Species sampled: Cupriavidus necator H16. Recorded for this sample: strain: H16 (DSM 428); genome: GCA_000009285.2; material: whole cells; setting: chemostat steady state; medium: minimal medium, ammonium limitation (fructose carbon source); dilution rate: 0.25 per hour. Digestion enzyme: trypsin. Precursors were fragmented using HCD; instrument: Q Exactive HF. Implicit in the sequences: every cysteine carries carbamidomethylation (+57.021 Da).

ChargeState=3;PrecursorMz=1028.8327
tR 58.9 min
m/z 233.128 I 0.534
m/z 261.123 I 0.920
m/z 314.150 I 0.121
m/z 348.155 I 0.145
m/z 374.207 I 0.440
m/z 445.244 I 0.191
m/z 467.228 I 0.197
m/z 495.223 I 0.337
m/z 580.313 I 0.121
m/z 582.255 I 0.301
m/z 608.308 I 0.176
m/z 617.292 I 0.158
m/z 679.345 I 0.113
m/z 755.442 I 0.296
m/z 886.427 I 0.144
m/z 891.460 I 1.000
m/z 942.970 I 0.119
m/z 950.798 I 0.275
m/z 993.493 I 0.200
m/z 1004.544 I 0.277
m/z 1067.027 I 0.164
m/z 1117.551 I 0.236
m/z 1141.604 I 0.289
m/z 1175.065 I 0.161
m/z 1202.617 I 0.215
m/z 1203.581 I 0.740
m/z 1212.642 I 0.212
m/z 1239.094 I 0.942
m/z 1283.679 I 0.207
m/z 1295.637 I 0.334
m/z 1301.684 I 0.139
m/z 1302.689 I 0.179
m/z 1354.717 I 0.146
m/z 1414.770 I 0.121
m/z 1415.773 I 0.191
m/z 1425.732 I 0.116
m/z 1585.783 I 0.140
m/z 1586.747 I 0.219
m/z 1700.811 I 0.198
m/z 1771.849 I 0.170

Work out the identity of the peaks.
- 582.255: y5
- 891.460: y8
- 1004.544: y9
- 1141.604: y10
- 1212.642: y11
- 1283.679: y12
- 1354.717: y13
- 1585.783: y15
- 1700.811: y16
- 1771.849: y17
- 886.427: y17^2
- 942.970: y18^2
- 993.493: y19^2
- 1067.027: y20^2
- 1117.551: y21^2
- 1175.065: y22^2
- 1203.581: y23^2
- 1239.094: y24^2
- 950.798: y27^3
- 495.223: b4
- 608.308: b5
- 679.345: b6
- 1295.637: b25^2
- 314.150: b3-18
- 467.228: a4
- 580.313: a5
- 233.128: internal PY-28
- 261.123: internal PY
- 348.155: internal SPY
- 374.207: internal PYI
- 445.244: internal PYIA
- 617.292: internal PYIAGD

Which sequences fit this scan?
FSPYIAGDTFTLADCAAAAHLPLVSSCTK (confident, 99%)